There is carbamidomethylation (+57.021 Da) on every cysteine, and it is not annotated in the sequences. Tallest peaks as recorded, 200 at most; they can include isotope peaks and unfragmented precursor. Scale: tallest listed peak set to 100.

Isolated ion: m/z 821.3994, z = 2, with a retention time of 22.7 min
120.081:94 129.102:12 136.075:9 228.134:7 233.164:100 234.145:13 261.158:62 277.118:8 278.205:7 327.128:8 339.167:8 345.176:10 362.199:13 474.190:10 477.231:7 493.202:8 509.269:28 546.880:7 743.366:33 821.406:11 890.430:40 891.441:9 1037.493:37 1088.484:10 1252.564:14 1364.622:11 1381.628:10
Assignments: 120.081: immonium F, 129.102: y1-H2O, 233.164: a2, 234.145: y2, 261.158: b2, 277.118: internal-FE, 345.176: y3-NH3, 362.199: y3, 477.231: b4, 509.269: y4, 743.366: y6, 890.430: y7, 891.441: y7 iso1, 1037.493: y8, 1252.564: y10, 1364.622: y11-NH3, 1381.628: y11
Leading candidate: IFESQFFSFFQSK [almost certain]
PTMs: none; Theoretical neutral mass: 1640.7875 Da; Precursor error: -2.0 ppm; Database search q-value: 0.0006; Protein: E3 ubiquitin-protein ligase listerin (rnf160, Q555H8); Organism: Dictyostelium discoideum; Observed mass: 1640.784 Da

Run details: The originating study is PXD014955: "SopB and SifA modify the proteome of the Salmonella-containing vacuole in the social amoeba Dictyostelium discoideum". The study's record names Dictyostelium discoideum and Salmonella enterica subsp. enterica serovar Typhimurium str. 14028S. The sample was digested using trypsin. The mass spectrometer used was Q Exactive, with HCD as the fragmentation method.